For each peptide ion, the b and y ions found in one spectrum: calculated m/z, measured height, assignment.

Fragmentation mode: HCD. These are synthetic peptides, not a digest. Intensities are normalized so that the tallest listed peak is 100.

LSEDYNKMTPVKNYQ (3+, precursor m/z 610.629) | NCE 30
104.051 = 8 [imm. M]
147.076 = 56 [y1]
201.123 = 43 [b2]
310.140 = 20 [y2]
330.166 = 2 [b3]
374.703 = 53 [y6^2]
424.183 = 10 [y3]
425.227 = 4 [y7^2]
445.193 = 6 [b4]
541.745 = 5 [b9^2]
552.278 = 33 [y4]
554.795 = 4 [y9^2]
608.256 = 3 [b5]
611.816 = 7 [y10^2]
651.346 = 9 [y5]
693.348 = 11 [y11^2]
722.299 = 4 [b6]
748.399 = 100 [y6]
750.861 = 17 [y12^2]
760.874 = 5 [b13^2]
815.383 = 35 [y13^2]
842.406 = 5 [b14^2]
849.446 = 24 [y7]
850.394 = 29 [b7]
858.898 = 67 [y14^2]
980.487 = 9 [y8]
981.435 = 12 [b8]
1082.482 = 7 [b9]
1108.582 = 3 [y9]

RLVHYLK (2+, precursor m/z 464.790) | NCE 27
147.113 = 49 [y1]
253.664 = 18 [b4^2]
260.197 = 40 [y2]
270.192 = 1 [b2]
335.195 = 100 [b5^2]
369.261 = 8 [b3]
391.737 = 41 [b6^2]
423.260 = 19 [y3]
506.320 = 70 [b4]
560.319 = 5 [y4]
669.383 = 62 [b5]
772.472 = 2 [y6]
782.467 = 74 [b6]

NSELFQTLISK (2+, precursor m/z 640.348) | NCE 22
147.113 = 7 [y1]
202.082 = 83 [b2]
234.145 = 54 [y2]
331.125 = 63 [b3]
347.229 = 28 [y3]
418.747 = 2 [y7^2]
444.209 = 47 [b4]
460.313 = 12 [y4]
475.289 = 4 [y8^2]
539.811 = 7 [y9^2]
561.361 = 25 [y5]
583.327 = 14 [y10^2]
591.277 = 12 [b5]
689.419 = 43 [y6]
719.336 = 6 [b6]
820.384 = 4 [b7]
836.488 = 100 [y7]
933.468 = 7 [b8]
949.572 = 62 [y8]
1046.552 = 9 [b9]
1078.614 = 39 [y9]
1133.584 = 2 [b10]
1165.646 = 3 [y10]

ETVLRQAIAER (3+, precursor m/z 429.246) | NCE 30
175.119 = 32 [y1]
231.098 = 4 [b2]
244.645 = 3 [y4^2]
304.162 = 11 [y2]
375.199 = 95 [y3]
422.243 = 76 [y7^2]
478.785 = 100 [y8^2]
488.283 = 52 [y4]
528.320 = 97 [y9^2]
559.320 = 18 [y5]
578.844 = 31 [y10^2]
798.447 = 3 [b7]

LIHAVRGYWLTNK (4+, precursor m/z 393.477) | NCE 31
147.113 = 48 [y1]
181.605 = 3 [y3^2]
227.175 = 10 [b2]
261.156 = 36 [y2]
362.203 = 100 [y3]
364.234 = 18 [b3]
374.235 = 5 [b7^2]
448.911 = 38 [y11^3]
455.767 = 22 [b8^2]
475.287 = 23 [y4]
486.605 = 5 [y12^3]
548.806 = 10 [b9^2]
604.333 = 30 [y10^2]
672.862 = 5 [y11^2]
747.462 = 4 [b7]
910.526 = 33 [b8]

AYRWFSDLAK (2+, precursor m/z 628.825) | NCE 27
147.113 = 44 [y1]
218.150 = 35 [y2]
331.234 = 40 [y3]
391.209 = 6 [b3]
406.198 = 1 [b6^2]
446.261 = 2 [y4]
463.711 = 12 [b7^2]
520.253 = 7 [b8^2]
533.293 = 5 [y5]
555.772 = 4 [b9^2]
577.288 = 2 [b4]
593.306 = 2 [y9^2]
680.361 = 3 [y6]
724.357 = 7 [b5]
811.389 = 3 [b6]
866.441 = 8 [y7]
926.416 = 100 [b7]
1039.500 = 43 [b8]
1110.537 = 67 [b9]

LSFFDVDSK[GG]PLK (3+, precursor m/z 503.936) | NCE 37
147.113 = 36 [y1]
201.123 = 54 [b2]
260.197 = 15 [y2]
348.192 = 5 [b3]
357.250 = 100 [y3]
599.388 = 11 [y4]
610.287 = 7 [b5]
686.420 = 32 [y5]
801.446 = 47 [y6]
900.515 = 19 [y7]
1015.542 = 30 [y8]
1162.610 = 11 [y9]

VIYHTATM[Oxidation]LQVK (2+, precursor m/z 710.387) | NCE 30
147.113 = 55 [y1]
213.160 = 43 [b2]
246.181 = 23 [y2]
374.240 = 11 [y3]
376.223 = 4 [b3]
467.229 = 8 [b8^2]
487.324 = 5 [y4]
513.282 = 27 [b4]
522.779 = 86 [y9^2]
523.771 = 5 [b9^2]
587.800 = 4 [b10^2]
604.311 = 80 [y10^2]
614.330 = 23 [b5]
634.359 = 2 [y5]
660.853 = 22 [y11^2]
685.367 = 3 [b6]
735.407 = 17 [y6]
786.414 = 5 [b7]
806.444 = 41 [y7]
907.492 = 100 [y8]
933.450 = 17 [b8]
1044.551 = 34 [y9]
1046.534 = 17 [b9]
1174.593 = 19 [b10]
1207.614 = 27 [y10]

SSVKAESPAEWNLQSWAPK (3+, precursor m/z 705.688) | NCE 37
147.113 = 23 [y1]
175.071 = 8 [b2]
244.166 = 100 [y2]
315.203 = 36 [y3]
393.703 = 2 [b8^2]
402.235 = 2 [b4]
473.272 = 11 [b5]
493.743 = 1 [b10^2]
501.282 = 11 [y4]
586.783 = 2 [b11^2]
588.314 = 24 [y5]
602.314 = 14 [b6]
689.346 = 35 [b7]
700.346 = 6 [b13^2]
716.373 = 21 [y6]
786.399 = 3 [b8]
829.457 = 20 [y7]
857.436 = 12 [b9]
943.500 = 14 [y8]
986.479 = 25 [b10]
1129.579 = 5 [y9]